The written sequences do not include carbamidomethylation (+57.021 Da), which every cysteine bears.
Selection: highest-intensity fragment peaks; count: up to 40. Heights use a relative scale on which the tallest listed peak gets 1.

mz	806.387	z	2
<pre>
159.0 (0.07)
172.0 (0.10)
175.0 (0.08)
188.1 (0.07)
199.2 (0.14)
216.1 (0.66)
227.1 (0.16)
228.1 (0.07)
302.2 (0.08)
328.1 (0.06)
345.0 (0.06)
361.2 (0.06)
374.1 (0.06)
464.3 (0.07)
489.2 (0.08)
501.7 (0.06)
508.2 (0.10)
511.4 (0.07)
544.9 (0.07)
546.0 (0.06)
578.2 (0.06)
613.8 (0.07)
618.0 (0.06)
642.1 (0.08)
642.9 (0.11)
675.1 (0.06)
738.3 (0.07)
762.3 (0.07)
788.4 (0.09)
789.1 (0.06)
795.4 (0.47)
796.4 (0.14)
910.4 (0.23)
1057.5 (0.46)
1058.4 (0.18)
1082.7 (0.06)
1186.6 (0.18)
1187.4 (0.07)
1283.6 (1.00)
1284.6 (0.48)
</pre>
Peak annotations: 1283.6 -> y11, 216.1 -> b2, 1284.6 -> y11+i, 795.4 -> y7, 1057.5 -> y9, 910.4 -> y8, 1058.4 -> y9+i, 1186.6 -> y10, 199.2 -> b2-NH3, 796.4 -> y7+i, 508.2 -> y4, 642.1 -> y11^2, 175.0 -> y1, 188.1 -> a2, 738.3 -> y6, 1187.4 -> y10+i, 361.2 -> y3
ID: TNLPEFDGTEFSVR [99%]
Monoisotopic mass: 1610.7577 Da | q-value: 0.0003 | Observed mass: 1610.759 Da | Order not fixed by the main ion series: T1-N2, T9-E10, S12-V13

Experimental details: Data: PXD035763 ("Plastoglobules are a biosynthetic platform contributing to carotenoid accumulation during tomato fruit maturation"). The sample comes from Solanum lycopersicum. Proteins were cut into peptides with trypsin. Note that the instrument was Orbitrap Exploris 480. Fragment m/z values are accurate only to about 0.5.